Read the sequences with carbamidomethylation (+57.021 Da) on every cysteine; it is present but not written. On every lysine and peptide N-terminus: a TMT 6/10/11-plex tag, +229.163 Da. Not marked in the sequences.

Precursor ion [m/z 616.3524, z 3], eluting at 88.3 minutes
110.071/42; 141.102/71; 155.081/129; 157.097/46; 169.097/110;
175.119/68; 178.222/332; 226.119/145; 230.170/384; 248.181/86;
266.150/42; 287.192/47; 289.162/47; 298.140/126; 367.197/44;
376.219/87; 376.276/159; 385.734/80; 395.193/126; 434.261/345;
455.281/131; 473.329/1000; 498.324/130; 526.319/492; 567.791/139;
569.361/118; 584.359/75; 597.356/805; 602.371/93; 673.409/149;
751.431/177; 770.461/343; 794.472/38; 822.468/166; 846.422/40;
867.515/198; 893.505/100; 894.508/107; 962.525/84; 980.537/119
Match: GPAAAPGAASPPAEPK [confident]
Formula: C77[13C]8H137N19[15N]2O24
Monoisotopic mass: 1846.0354 Da
Precursor error: -0.0 ppm
Share of listed intensity explained: 87%
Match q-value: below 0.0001
Protein's organism: Mus musculus
Neutral mass: 1846.035 Da
Residues the ladder does not order: P2-A3, P6-G7
Ions assigned:
110.071/42 = ?; 141.102/71 = int PA-CO; 155.081/129 = int PG; 157.097/46 = ?; 169.097/110 = int PA;
175.119/68 = ?; 178.222/332 = ?; 226.119/145 = int APG; 230.170/384 = cleaved tag; 248.181/86 = ?;
266.150/42 = int PPA; 287.192/47 = b1; 289.162/47 = ?; 298.140/126 = int PAE; 367.197/44 = ?;
376.219/87 = ?; 376.276/159 = y1; 385.734/80 = y5 2+; 395.193/126 = int PPAE; 434.261/345 = y6 2+;
455.281/131 = b3; 473.329/1000 = y2; 498.324/130 = a4; 526.319/492 = b4; 567.791/139 = ?;
569.361/118 = a5; 584.359/75 = y3-H2O; 597.356/805 = b5; 602.371/93 = y3; 673.409/149 = y4;
751.431/177 = b7; 770.461/343 = y5; 794.472/38 = a8; 822.468/166 = b8; 846.422/40 = ?;
867.515/198 = y6; 893.505/100 = b9; 894.508/107 = b9 iso1; 962.525/84 = b10-H2O; 980.537/119 = b10

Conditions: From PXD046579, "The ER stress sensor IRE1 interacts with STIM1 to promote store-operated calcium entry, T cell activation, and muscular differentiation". The sample originates from Mus musculus. Experimental condition: strain: mouse embryonic fibroblasts; material: cells; medium: 25 mM glucose medium; extract: Fe-NTA phosphopeptide enrichment; mixed genotypes: IRE1 knockout and IRE1 knockout with IRE1-HA re-expression. Proteins were digested with trypsin. Spectra were acquired by HCD fragmentation; the instrument was Orbitrap Fusion Lumos.